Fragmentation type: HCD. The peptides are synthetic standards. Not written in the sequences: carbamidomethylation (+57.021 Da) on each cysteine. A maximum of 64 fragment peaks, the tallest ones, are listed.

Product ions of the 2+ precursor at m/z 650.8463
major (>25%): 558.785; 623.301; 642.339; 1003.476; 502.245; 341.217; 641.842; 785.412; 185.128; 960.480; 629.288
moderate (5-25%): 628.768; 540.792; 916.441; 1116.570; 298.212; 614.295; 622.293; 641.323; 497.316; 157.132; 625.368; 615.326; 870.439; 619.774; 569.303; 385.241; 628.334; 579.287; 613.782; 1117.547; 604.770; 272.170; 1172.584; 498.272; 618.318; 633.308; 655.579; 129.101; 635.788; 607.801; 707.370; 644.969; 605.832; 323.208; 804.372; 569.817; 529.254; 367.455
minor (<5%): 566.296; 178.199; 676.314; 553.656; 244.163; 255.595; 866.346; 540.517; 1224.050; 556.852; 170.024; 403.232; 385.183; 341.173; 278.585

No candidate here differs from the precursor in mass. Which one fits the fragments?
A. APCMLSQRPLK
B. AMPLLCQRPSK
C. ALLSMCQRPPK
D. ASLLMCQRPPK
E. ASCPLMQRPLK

ALLSMCQRPPK, candidate C. The number of matched b and y ions is 1 for A, 1 for B, 17 for C, 11 for D and 2 for E.

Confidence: confident
Annotation:
| m/z | ion |
|---|---|
| 129.101 | y1-H2O |
| 157.132 | a2 |
| 185.128 | b2 |
| 244.163 | y2 |
| 298.212 | b3 |
| 323.208 | y3-H2O |
| 341.217 | y3 |
| 385.241 | b4 |
| 497.316 | y4 |
| 498.272 | b5-H2O |
| 502.245 | y8(2+) |
| 558.785 | y9(2+) |
| 615.326 | y10(2+) |
| 625.368 | y5 |
| 641.842 | prec-H2O(2+) |
| 642.339 | prec-NH3(2+) |
| 676.314 | b6 |
| 785.412 | y6 |
| 804.372 | b7 |
| 916.441 | y7 |
| 960.480 | b8 |
| 1003.476 | y8 |
| 1116.570 | y9 |